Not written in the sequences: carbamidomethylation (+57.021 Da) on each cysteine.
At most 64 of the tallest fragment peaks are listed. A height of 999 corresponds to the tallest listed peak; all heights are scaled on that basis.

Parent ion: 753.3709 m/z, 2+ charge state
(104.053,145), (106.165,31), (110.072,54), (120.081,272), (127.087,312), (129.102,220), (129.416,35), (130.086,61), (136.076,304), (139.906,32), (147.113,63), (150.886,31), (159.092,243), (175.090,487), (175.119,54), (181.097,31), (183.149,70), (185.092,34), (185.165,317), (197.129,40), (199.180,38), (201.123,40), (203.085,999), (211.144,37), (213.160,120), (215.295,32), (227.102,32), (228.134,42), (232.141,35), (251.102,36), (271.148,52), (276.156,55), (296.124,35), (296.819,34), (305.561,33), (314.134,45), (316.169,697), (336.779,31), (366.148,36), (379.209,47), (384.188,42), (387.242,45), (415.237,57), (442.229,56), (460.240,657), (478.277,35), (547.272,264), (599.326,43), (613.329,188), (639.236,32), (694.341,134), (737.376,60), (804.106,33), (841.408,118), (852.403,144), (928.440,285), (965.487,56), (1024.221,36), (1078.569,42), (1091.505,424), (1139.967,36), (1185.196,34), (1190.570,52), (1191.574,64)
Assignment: AMLVYSFFSPSEK, 0.99
Mods: none
Chemical formula: C71H104N14O20S
Theoretical neutral mass: 1504.7272 Da
Error: +0.0 ppm
Cleavages seen: 10 of 12
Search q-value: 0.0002
Neutral mass: 1504.727 Da
Peak identities:
m/z 147.11: y1
m/z 276.16: y2
m/z 460.24: y4
m/z 547.27: y5
m/z 694.34: y6
m/z 841.41: y7
m/z 928.44: y8
m/z 1091.51: y9
m/z 1190.57: y10
m/z 203.09: b2
m/z 316.17: b3
m/z 415.24: b4
m/z 129.10: y1-H2O
m/z 130.09: y1-NH3
m/z 442.23: y4-H2O
m/z 175.09: a2
m/z 387.24: a4
m/z 185.09: internal SP
m/z 185.17: internal LV-CO
m/z 213.16: internal LV
m/z 251.10: internal YS
m/z 296.12: internal PSE-H2O
m/z 314.13: internal PSE
m/z 104.05: imm. M
m/z 120.08: imm. F
m/z 136.08: imm. Y
m/z 1191.57: y10 isotope
Likely also present: LGGNSLLDCVVFGR, charge 2, m/z 753.89; its peaks: y1 175.12, b3 228.13, y2 232.14, y3 379.21, y4 478.28, y6 737.38, y7 852.40, y8 965.49, y9 1078.57

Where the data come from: Protease for the digest: trypsin. Spectrometer: Q Exactive.